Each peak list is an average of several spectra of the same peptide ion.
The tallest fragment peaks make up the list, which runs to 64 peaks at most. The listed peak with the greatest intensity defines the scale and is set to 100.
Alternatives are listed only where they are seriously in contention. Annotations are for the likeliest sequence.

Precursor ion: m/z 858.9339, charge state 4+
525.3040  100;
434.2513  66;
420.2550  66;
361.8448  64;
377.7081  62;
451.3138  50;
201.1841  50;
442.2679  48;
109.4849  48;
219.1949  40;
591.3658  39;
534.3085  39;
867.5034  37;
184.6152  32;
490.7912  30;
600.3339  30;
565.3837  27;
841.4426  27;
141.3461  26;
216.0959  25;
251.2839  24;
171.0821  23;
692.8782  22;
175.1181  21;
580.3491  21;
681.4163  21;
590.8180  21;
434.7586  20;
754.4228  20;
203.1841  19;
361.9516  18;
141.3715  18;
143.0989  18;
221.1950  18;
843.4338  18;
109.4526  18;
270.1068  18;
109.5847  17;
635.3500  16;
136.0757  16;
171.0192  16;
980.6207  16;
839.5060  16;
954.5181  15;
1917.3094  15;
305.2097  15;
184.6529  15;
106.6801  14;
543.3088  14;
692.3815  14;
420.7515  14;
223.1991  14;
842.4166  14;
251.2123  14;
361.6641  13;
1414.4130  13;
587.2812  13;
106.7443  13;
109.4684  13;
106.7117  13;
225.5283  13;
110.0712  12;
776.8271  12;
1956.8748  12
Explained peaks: 110.0712 (immonium H), 216.0959 (int NT), 305.2097 (cleaved tag), 377.7081 (b(5)^2+), 434.2513 (b(6)^2+), 434.7586 (b(6)^2+ isotope), 442.2679 (b(1)), 451.3138 (y(1)), 490.7912 (b(7)^2+), 525.3040 (b(2)-H2O), 534.3085 (b(8)^2+), 543.3088 (b(2)), 580.3491 (y(2)), 590.8180 (b(9)-H2O^2+), 600.3339 (b(3)), 635.3500 (b(10)^2+), 681.4163 (y(3)), 692.3815 (b(11)^2+), 692.8782 (b(11)^2+ isotope), 754.4228 (b(5)), 839.5060 (a(6)), 841.4426 (y(4)), 867.5034 (b(6)), 954.5181 (y(5))
Candidates, best first:
1. (itraq8)-HTGPGILSMANAGANTN(deam)GSQFFIC(cam)TEK(itraq8) (confidence 65%)
2. (itraq8)-HTGPGILSMANAGAN(deam)TNGSQFFIC(cam)TEK(itraq8) (confidence 15%)
3. (itraq8)-HTGPGILSMANAGANTNGSQ(deam)FFIC(cam)TEK(itraq8) (confidence 10%)
4. (itraq8)-HTGPGILSMAN(deam)AGANTNGSQFFIC(cam)TEK(itraq8) (confidence 10%)
Source protein: Peptidyl-prolyl cis-trans isomerase CYP19-1 (CYP19-1, Q38900) | Location: 100-126 | Species: Arabidopsis thaliana

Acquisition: organism=Arabidopsis thaliana. Fragmentation: HCD.